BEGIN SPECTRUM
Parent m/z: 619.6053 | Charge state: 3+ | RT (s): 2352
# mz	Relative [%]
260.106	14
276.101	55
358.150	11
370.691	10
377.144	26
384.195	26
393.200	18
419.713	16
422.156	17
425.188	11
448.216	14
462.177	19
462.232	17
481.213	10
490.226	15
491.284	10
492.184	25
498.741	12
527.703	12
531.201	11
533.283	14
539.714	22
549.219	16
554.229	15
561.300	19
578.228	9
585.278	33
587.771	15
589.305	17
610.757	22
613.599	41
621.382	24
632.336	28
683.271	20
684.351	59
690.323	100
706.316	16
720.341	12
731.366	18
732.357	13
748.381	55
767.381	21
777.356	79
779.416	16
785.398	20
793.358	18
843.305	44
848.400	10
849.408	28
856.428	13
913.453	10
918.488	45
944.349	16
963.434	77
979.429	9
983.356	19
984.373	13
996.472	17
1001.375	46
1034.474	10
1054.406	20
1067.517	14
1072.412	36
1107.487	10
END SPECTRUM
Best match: GHYLNVTAGTC[Carbamidomethyl]EEM[Oxidation]MK 50%; or GHYLNVTAGTC[Carbamidomethyl]EEMM[Oxidation]K 45%
The peaks do not settle the modification site.
Observed mass: 1855.794 Da
Fragment annotation under the best match:
m/z 358.150: b3+
m/z 384.195: b7-H2O++
m/z 393.200: b7++
m/z 419.713: b8-H2O++
m/z 422.156: y6++
m/z 425.188: y3+
m/z 492.184: y8-H2O++
m/z 527.703: y9-H2O++
m/z 554.229: y4+
m/z 578.228: y10-H2O++
m/z 585.278: b5+
m/z 587.771: b11++
m/z 613.599: parent-H2O+++
m/z 683.271: y5+
m/z 684.351: b6+
m/z 767.381: b7-H2O+
m/z 785.398: b7+
m/z 843.305: y6+
m/z 856.428: b8+
m/z 913.453: b9+
m/z 944.349: y7+
m/z 983.356: y8-H2O+
m/z 1001.375: y8+
m/z 1054.406: y9-H2O+
m/z 1072.412: y9+

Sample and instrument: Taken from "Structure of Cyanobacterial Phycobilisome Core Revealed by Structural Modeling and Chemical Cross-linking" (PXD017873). The sample was sourced from Synechocystis sp. PCC 6803 substr. GT-S. Sample conditions: treatment: BS3 chemical cross-linking. The protease used was trypsin. The experiment used Q Exactive HF as its mass spectrometer.